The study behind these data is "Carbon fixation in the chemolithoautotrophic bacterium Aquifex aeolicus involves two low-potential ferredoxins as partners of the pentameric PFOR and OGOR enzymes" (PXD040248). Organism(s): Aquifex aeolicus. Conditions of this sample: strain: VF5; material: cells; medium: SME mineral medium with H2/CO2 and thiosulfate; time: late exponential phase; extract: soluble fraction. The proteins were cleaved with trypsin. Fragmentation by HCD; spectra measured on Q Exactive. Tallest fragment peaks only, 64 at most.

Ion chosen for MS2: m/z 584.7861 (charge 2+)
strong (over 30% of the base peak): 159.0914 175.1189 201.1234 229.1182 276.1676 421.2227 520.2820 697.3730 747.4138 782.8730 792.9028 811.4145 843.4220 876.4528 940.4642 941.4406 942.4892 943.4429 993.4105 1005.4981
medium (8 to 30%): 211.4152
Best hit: VEENLYM(ox)VR (0.99)
Modified residues: oxidation on M7 | Chemical formula: C50H81N13O17S | Share of listed intensity explained: 53% | Bond coverage: 5 of 8 | Organism: Aquifex aeolicus
Peak annotations:
175.1189 y1
421.2227 y3
697.3730 y5
811.4145 y6
940.4642 y7
229.1182 b2
747.4138 y6-64
876.4528 y7-64
1005.4981 y8-64
201.1234 a2